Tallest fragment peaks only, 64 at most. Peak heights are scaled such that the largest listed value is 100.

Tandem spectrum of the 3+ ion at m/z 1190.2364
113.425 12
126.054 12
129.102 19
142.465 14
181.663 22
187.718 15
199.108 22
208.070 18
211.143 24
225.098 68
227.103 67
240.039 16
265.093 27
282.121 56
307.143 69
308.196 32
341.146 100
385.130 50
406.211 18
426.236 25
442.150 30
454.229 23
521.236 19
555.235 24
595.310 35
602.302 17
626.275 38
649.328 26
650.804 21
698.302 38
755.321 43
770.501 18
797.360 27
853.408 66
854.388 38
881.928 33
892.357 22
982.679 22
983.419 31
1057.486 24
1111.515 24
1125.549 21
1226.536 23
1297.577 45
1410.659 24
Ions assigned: y2 +C[Carbamidomethyl]K (307.14), y3 +V (406.21), y4 +D (521.24), y5 +K (649.33), y15++ (853.41), b2 +SH[Carbamidomethyl] (282.12), b3 +C[Carbamidomethyl] (442.15), b4 +I (555.24), b5 +A (626.28), b6 +E (755.32), b7 +V (854.39), b8 +E (983.42), b9 +K (1111.52), b10 +D (1226.54), b11 +A (1297.58), b12 +I (1410.66), y1-H2O (129.10), PE-CO internal (199.11), IP internal (211.14), PE internal (227.10), LPP internal (308.20), PEN internal (341.15), IPEN internal (454.23), PPLTAD internal (595.31)
Match: SH[Carbamidomethyl]C[Carbamidomethyl]IAEVEKDAIPENLPPLTADFAEDKDVC[Carbamidomethyl]K (50%); alternatively [Carbamidomethyl]-SHC[Carbamidomethyl]IAEVEKDAIPENLPPLTADFAEDKDVC[Carbamidomethyl]K (20%); alternatively something else (30%)
Neutral mass: 3567.687 Da

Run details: The sample derives from Mus musculus. The sample: material: keratinocytes; genotype: Cre-inducible TurboID-MAP3K1 transgenic. Proteins were digested with trypsin. Acquisition details: instrument Orbitrap Eclipse, fragmentation HCD.